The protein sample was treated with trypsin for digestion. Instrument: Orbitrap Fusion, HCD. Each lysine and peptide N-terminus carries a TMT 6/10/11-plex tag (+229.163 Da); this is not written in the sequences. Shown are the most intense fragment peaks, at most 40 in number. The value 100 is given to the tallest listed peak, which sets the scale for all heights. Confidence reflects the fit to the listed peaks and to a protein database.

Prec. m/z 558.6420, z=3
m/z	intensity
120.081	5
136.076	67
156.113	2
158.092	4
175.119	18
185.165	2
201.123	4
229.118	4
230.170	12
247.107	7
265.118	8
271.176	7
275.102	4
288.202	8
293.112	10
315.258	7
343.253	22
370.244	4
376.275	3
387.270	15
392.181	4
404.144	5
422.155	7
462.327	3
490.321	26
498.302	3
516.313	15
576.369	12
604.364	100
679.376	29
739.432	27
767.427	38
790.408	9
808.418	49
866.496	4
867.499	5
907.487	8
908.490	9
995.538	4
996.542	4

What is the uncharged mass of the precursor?
1672.904 Da, where the mass equals 3 times (m/z − 1.00728).

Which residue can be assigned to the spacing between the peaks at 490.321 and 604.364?
Between the peaks lies a gap of 114.043, matching asparagine (N), for which the residue mass is 114.043.

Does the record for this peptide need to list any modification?
No modifications to list.

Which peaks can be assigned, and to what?
175.119 y1 +R, 288.202 y2 +L, 387.270 y3 +V, 516.313 y4 +E, 679.376 y5 +Y, 808.418 y6 +E, 907.487 y7 +V, 343.253 b1 +L, 490.321 b2 +F, 604.364 b3 +N, 767.427 b4 +Y, 866.496 b5 +V, 995.538 b6 +E, 158.092 y1-NH3, 271.176 y2-NH3, 370.244 y3-NH3, 498.302 y4-H2O, 790.408 y6-H2O, 315.258 a1, 462.327 a2, 576.369 a3, 739.432 a4, 201.123 internal-VE-CO, 229.118 internal-VE, 265.118 internal-EY-CO, 275.102 internal-EY-H2O, 293.112 internal-EY, 392.181 internal-YVE, 404.144 internal-EYE-H2O, 422.155 internal-EYE, 120.081 F immonium, 136.076 Y immonium, 230.170 cleaved tag, 867.499 b5 M+1, 908.490 y7 M+1, 996.542 b6 M+1

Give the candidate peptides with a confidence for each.
LFNYVEYEVLR
Confidence: very high
Other possibilities: none found

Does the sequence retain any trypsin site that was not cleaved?
No, none.

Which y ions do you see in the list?
y1, y2, y3, y4, y5, y6 and y7.

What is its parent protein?
1,4-alpha-glucan branching enzyme (AGBE-RA, U3NIM6), residues 350 to 360; it is shared, with other genes numbering 2.